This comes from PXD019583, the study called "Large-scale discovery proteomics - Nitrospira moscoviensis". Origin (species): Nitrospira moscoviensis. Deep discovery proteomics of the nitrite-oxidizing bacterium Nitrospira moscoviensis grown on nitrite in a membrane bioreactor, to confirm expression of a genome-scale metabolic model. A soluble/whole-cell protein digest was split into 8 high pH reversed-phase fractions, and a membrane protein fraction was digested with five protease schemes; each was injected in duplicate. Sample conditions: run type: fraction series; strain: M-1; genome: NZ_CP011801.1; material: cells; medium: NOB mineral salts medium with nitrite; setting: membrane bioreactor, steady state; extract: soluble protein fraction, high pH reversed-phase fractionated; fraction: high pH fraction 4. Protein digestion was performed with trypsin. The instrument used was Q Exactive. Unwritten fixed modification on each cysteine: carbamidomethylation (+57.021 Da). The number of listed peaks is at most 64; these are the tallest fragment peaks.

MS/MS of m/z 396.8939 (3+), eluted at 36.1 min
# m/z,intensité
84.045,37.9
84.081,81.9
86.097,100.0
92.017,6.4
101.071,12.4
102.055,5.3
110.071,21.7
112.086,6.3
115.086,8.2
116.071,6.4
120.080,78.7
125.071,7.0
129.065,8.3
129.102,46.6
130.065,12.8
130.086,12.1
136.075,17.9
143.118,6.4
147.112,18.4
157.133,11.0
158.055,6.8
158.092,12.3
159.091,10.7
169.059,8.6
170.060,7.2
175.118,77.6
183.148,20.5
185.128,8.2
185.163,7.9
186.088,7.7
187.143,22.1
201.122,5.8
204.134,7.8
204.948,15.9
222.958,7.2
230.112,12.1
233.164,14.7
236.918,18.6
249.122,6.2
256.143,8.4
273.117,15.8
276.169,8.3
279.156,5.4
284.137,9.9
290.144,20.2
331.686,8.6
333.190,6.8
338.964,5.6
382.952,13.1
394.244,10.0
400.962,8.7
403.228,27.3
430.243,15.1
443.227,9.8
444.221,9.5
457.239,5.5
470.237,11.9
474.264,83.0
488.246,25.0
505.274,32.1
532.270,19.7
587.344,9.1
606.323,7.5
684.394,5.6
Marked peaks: y1 +R at 175.118, y2 +D at 290.144, y3 +L at 403.228, y4 +A at 474.264, y5 +L at 587.344, y6 +P at 684.394, b2 +KF at 276.169, b4 +TQ at 505.274, y1-17 at 158.092, y2-17 at 273.117, y4-17 at 457.239, b4-17 at 488.246, LA-28 internal at 157.133, LA internal at 185.128, TQ internal at 230.112, FT internal at 249.122, immonium Q-17 at 84.045, immonium K-17 at 84.081, immonium L/I at 86.097, immonium Q at 101.071, immonium R-17 at 112.086, immonium F at 120.080
Likeliest peptide: KFTQPLALDR
Conf.: 99%
Elemental formula: C54H89N15O15
Monoisotopic mass: 1187.6663 Da
Bonds covered: 7 of 9
Protein: EVE domain-containing protein (NITMOv2_4415, A0A0K2GIL6)
Taxon: Nitrospira moscoviensis
Stretches of unproven order: K1-F2, T3-Q4